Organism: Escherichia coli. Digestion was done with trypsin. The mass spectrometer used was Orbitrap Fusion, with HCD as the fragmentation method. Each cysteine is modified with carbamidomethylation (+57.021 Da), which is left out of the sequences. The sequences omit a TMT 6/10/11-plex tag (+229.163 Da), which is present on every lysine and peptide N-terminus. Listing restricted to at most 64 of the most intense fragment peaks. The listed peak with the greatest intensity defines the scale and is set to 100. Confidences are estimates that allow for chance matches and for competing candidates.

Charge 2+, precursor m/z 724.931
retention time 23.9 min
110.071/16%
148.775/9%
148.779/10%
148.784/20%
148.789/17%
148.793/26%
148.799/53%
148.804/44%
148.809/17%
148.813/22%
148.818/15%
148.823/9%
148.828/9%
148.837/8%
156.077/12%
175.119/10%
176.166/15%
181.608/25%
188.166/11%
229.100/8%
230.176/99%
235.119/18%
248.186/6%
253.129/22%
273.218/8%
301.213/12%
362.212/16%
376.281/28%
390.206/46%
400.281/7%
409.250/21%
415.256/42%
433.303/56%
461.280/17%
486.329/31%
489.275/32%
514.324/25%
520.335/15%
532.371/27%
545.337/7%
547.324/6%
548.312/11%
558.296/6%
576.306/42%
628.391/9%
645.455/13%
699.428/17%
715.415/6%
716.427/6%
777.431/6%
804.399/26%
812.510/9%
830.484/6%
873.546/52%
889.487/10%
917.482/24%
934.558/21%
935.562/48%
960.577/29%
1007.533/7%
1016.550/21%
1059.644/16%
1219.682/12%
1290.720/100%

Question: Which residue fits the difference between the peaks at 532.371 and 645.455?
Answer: Spacing 113.084 -> leucine or isoleucine (L/I), residue mass 113.084.

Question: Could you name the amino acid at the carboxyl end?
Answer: Lysine (K)

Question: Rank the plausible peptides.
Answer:
1) CVSPMIVGK (99%)

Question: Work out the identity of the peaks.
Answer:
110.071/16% ?
148.775/9% ?
148.779/10% ?
148.784/20% ?
148.789/17% ?
148.793/26% ?
148.799/53% ?
148.804/44% ?
148.809/17% ?
148.813/22% ?
148.818/15% ?
148.823/9% ?
148.828/9% ?
148.837/8% ?
156.077/12% ?
175.119/10% ?
176.166/15% ?
181.608/25% ?
188.166/11% ?
229.100/8% ?
230.176/99% ?
235.119/18% ?
248.186/6% ?
253.129/22% ?
273.218/8% ?
301.213/12% ?
362.212/16% a1
376.281/28% y1
390.206/46% b1
400.281/7% ?
409.250/21% ?
415.256/42% ?
433.303/56% y2
461.280/17% a2
486.329/31% ?
489.275/32% b2
514.324/25% ?
520.335/15% ?
532.371/27% y3
545.337/7% ?
547.324/6% ?
548.312/11% a3
558.296/6% b3-H2O
576.306/42% b3
628.391/9% ?
645.455/13% y4
699.428/17% ?
715.415/6% ?
716.427/6% precursor-NH3(2+)
777.431/6% ?
804.399/26% b5
812.510/9% ?
830.484/6% ?
873.546/52% y6
889.487/10% a6
917.482/24% b6
934.558/21% ?
935.562/48% ?
960.577/29% y7
1007.533/7% ?
1016.550/21% b7
1059.644/16% y8
1219.682/12% ?
1290.720/100% ?

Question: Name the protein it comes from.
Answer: Formate acetyltransferase 1 (pflB, P09373), residues 420 to 428.

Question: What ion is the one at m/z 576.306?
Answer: It is b3 at m/z 576.306: the first 3 residues (CVS), charge 1+.